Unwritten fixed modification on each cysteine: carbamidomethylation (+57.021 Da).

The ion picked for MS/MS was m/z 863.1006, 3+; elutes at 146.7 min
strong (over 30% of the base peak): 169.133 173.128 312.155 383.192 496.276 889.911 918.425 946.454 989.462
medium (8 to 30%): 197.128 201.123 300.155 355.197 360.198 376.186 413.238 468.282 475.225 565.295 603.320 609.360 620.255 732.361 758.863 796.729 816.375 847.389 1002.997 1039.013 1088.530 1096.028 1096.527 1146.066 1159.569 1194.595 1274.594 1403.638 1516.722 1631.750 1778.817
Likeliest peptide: SLPVDAIIFDLEDAVAADEKDNAR
Confidence: confident, 99%
Mods: none
Chemical formula: C112H179N29O41
Calculated mass: 2586.2813 Da
Mass error: -0.5 ppm
Explained intensity: 93%
Backbone bonds with an ion: 18 of 23
Protein: Citrate lyase, beta subunit (citE, Q5LXD8)
Precursor neutral mass: 2586.280 Da
Fragment annotation: [(360.20, "y3"), (475.23, "y4"), (603.32, "y5"), (732.36, "y6"), (847.39, "y7"), (918.43, "y8"), (989.46, "y9"), (1088.53, "y10"), (1159.57, "y11"), (1274.59, "y12"), (1403.64, "y13"), (1516.72, "y14"), (758.86, "y14++"), (1631.75, "y15"), (816.38, "y15++"), (1778.82, "y16"), (889.91, "y16++"), (946.45, "y17++"), (1003.00, "y18++"), (1096.03, "y20++"), (201.12, "b2"), (565.30, "b6-H2O"), (173.13, "a2"), (169.13, "int(PV-CO)"), (197.13, "int(PV)"), (300.16, "int(DAI)"), (312.16, "int(PVD)"), (376.19, "int(IFD)"), (383.19, "int(PVDA)"), (413.24, "int(DAII)"), (496.28, "int(PVDAI)"), (609.36, "int(PVDAII)"), (1096.53, "y20++ iso1")]

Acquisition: The study's record names Alteromonas macleodii and Ruegeria pomeroyi DSS-3. Recorded for this sample: strain: DSS-3; material: cells; medium: acetate. Proteolysis: trypsin. Recorded on Orbitrap Fusion.